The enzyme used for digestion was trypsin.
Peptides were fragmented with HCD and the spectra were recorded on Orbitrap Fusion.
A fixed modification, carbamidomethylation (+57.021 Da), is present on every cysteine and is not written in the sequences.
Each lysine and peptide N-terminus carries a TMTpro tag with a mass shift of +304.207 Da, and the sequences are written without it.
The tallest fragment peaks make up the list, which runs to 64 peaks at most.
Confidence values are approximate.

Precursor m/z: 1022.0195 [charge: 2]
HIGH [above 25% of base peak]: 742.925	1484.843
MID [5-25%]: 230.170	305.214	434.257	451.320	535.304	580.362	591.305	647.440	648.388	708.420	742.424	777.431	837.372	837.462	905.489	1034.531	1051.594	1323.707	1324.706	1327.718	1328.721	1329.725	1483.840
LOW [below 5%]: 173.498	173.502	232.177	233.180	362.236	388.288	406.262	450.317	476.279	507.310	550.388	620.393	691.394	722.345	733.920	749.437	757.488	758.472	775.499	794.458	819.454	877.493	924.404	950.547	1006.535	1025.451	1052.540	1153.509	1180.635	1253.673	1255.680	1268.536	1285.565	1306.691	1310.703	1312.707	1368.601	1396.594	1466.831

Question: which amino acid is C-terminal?
The residue is lysine (K).

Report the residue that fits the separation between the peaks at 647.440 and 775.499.
Between the peaks lies a gap of 128.059, matching glutamine (Q), for which the residue mass is 128.059.

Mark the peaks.
451.320,y1
647.440,y3
591.305,b3
305.214,intact tag
837.372,b5
1268.536,b9
758.472,y4-NH3
1396.594,b10
722.345,b4
775.499,y4
757.488,y4-H2O
476.279,b2
362.236,b1
1153.509,b8
924.404,b6
550.388,y2
1025.451,b7
1368.601,a10

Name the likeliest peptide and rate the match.
  GNDMDSTQDQPVK	0.99

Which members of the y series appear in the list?
y1, y2, y3 and y4.

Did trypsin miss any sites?
Missed sites: 0.